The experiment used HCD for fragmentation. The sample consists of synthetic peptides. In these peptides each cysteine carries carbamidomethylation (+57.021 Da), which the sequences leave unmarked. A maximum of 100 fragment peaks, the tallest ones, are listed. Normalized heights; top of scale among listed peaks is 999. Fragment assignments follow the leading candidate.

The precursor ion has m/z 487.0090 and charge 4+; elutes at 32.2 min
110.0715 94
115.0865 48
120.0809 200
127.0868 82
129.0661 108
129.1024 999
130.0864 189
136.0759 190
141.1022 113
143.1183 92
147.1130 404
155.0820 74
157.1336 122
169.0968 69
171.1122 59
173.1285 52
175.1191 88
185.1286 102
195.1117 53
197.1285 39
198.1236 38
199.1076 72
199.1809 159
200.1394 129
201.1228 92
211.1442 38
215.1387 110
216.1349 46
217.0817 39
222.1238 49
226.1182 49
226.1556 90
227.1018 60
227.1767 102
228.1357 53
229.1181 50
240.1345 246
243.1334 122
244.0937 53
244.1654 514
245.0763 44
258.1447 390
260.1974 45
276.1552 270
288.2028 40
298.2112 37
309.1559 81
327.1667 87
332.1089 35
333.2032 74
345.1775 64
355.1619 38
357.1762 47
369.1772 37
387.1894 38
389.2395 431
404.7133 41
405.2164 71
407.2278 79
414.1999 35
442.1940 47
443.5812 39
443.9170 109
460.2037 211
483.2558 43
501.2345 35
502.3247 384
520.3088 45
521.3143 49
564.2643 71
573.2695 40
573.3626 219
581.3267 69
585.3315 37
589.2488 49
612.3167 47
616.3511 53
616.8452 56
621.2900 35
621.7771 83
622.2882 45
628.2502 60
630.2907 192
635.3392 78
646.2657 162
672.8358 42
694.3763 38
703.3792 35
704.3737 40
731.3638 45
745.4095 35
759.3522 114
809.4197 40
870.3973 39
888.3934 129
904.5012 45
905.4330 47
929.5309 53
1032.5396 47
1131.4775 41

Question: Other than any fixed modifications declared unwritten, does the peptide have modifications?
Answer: None.

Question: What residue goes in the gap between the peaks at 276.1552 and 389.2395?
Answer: The observed gap, 113.0843, agrees with the residue mass of leucine or isoleucine (L/I), 113.0841.

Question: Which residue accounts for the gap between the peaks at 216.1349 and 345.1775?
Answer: The spacing comes out at 129.0426. That corresponds to glutamate (E), residue mass 129.0426.

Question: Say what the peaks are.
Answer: y(1) +K at 147.1130, y(2) +E at 276.1552, y(3) +L at 389.2395, y(4) +I at 502.3247, y(5) +A at 573.3626, y(8) +ENL at 929.5309, b(2) +KS at 216.1349, b(3) +E at 345.1775, b(4) +D at 460.2037, b(5) +E at 589.2488, b(6) +G at 646.2657, b(7) +I at 759.3522, b(8) +E at 888.3934, b(10)++ +KE at 573.2695, b(11)++ +N at 630.2907, y(1)-H2O at 129.1024, y(1)-NH3 at 130.0864, y(2)-H2O at 258.1447, y(9)-H2O++ at 520.3088, b(2)-H2O at 198.1236, b(2)-NH3 at 199.1076, b(3)-H2O at 327.1667, b(4)-H2O at 442.1940, b(10)-H2O++ at 564.2643, b(11)-H2O++ at 621.2900, b(11)-NH3++ at 621.7771, int LAI at 298.2112, int SED at 332.1089, int ENL at 357.1762, int EKE-H2O at 369.1772, int EKE at 387.1894, int EKEN at 501.2345

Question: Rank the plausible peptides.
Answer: KSEDEGIEKENLAILEK
Confidence: firm, 99%

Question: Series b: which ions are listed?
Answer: b2, b3, b4, b5, b6, b7, b8, b10 and b11.